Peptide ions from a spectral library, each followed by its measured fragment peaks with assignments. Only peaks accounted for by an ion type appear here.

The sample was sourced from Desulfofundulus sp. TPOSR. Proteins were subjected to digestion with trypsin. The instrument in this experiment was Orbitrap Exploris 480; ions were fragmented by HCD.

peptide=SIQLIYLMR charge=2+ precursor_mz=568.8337
pk 936.534 726 y7
pk 919.510 147 y7-NH3
pk 808.477 709 y6
pk 695.395 496 y5
pk 582.308 710 y4
pk 442.270 71 b4
pk 424.255 47 b4-H2O
pk 419.246 198 y3
pk 329.184 262 b3
pk 306.161 103 y2
pk 289.136 53 y2-NH3
pk 242.152 81 IQ internal
pk 201.125 198 b2
pk 183.112 45 b2-H2O
pk 175.121 110 y1
pk 173.129 999 a2
pk 136.076 62 imm. Y
pk 101.071 260 imm. Q
ID confidence: 99%

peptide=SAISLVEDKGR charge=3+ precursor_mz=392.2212
pk 903.494 256 y8
pk 816.464 209 y7
pk 703.376 610 y6
pk 604.307 708 y5
pk 587.284 67 y5-NH3
pk 586.295 73 y5-H2O
pk 508.789 273 y9 2+
pk 475.265 229 y4
pk 452.245 999 y8 2+
pk 443.239 57 y8-H2O 2+
pk 408.735 134 y7 2+
pk 360.239 225 y3
pk 352.191 310 y6 2+
pk 272.164 66 b3
pk 232.144 54 y2
pk 213.161 56 LV internal
pk 201.124 492 IS internal
pk 185.165 73 LV-CO internal
pk 185.130 69 AI internal
pk 175.119 300 y1
pk 173.129 482 IS-CO internal
pk 159.077 347 b2
pk 157.135 219 AI-CO internal
pk 131.082 827 a2
ID confidence: 99%

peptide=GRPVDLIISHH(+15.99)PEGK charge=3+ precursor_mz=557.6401
pk 951.569 66 b9
pk 933.547 31 b9-H2O
pk 920.462 357 y8
pk 902.447 59 y8-H2O
pk 864.536 136 b8
pk 836.538 51 a8
pk 807.378 727 y7
pk 789.369 76 y7-H2O
pk 762.902 35 b14 2+
pk 751.449 865 b7
pk 723.456 160 a7
pk 720.346 259 y6
pk 702.335 44 y6-H2O
pk 638.364 999 b6
pk 621.342 82 b11 2+
pk 610.368 65 a6
pk 583.287 170 y5
pk 573.817 36 y10 2+
pk 566.257 145 y5-NH3
pk 551.635 54 p-H2O 3+
pk 525.279 520 b5
pk 491.237 69 ISHH(+15.99) internal
pk 460.734 133 y8 2+
pk 430.231 188 y4
pk 412.222 46 y4-H2O
pk 404.193 327 y7 2+
pk 395.190 34 y7-H2O 2+
pk 378.151 101 SHH(+15.99) internal
pk 376.229 52 b7 2+
pk 360.675 144 y6 2+
pk 319.687 97 b6 2+
pk 291.120 37 HH(+15.99) internal
pk 225.099 42 SH internal
pk 214.131 58 b2
pk 204.135 105 y2
pk 197.105 83 b2-NH3
pk 147.113 53 y1
pk 130.087 45 y1-NH3
pk 129.103 277 y1-H2O
pk 110.072 177 imm. H
ID confidence: 90%

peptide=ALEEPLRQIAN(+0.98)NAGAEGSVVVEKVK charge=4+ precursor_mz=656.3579
pk 1272.719 62 y13
pk 1201.684 202 y12
pk 1144.661 104 y11
pk 1090.612 89 y21 2+
pk 1073.624 236 y10
pk 1055.605 53 y10-H2O
pk 1050.609 49 b9
pk 944.581 372 y9
pk 937.511 202 b8
pk 919.497 51 b8-H2O
pk 909.516 52 a8
pk 887.562 117 y8
pk 813.443 125 y23 3+
pk 800.526 110 y7
pk 786.919 178 y16 2+
pk 770.420 78 y22 3+
pk 751.400 152 y15 2+
pk 727.409 260 y21 3+
pk 701.458 328 y6
pk 693.886 76 y14 2+
pk 679.427 74 PLRQIA internal
pk 636.863 122 y13 2+
pk 602.392 213 y5
pk 601.349 115 y12 2+
pk 537.317 87 y10 2+
pk 528.311 45 y10-H2O 2+
pk 503.321 114 y4
pk 472.794 69 y9 2+
pk 469.264 52 b8 2+
pk 443.216 64 b4
pk 374.276 65 y3
pk 314.173 116 b3
pk 301.116 94 AN(+0.98)N internal
pk 259.093 124 EE internal
pk 246.182 51 y2
pk 243.135 67 LE internal
pk 241.083 74 EE-H2O internal
pk 231.099 76 EE-CO internal
pk 230.079 72 N(+0.98)N internal
pk 185.129 539 b2
pk 157.134 999 a2
pk 147.113 73 y1
pk 129.103 150 y1-H2O
pk 102.055 125 imm. E
ID confidence: 90%
Next best: ALEEPLRQIANN(+0.98)AGAEGSVVVEKVK (confidence 5%)

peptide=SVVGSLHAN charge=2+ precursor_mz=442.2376
pk 751.412 12 b8
pk 697.366 404 y7
pk 680.340 71 y7-NH3
pk 679.351 25 y7-H2O
pk 598.297 354 y6
pk 581.274 30 y6-NH3
pk 580.292 36 y6-H2O
pk 541.276 66 y5
pk 454.241 32 y4
pk 395.206 96 GSLH internal
pk 349.186 29 y7 2+
pk 341.158 199 y3
pk 340.179 21 y7-H2O 2+
pk 324.130 12 y3-NH3
pk 251.151 20 LH internal
pk 209.104 64 HA internal
pk 187.108 412 b2
pk 159.113 999 a2
pk 157.098 20 VG internal
pk 133.061 18 y1
pk 129.103 48 VG-CO internal
pk 110.072 91 imm. H
ID confidence: 99%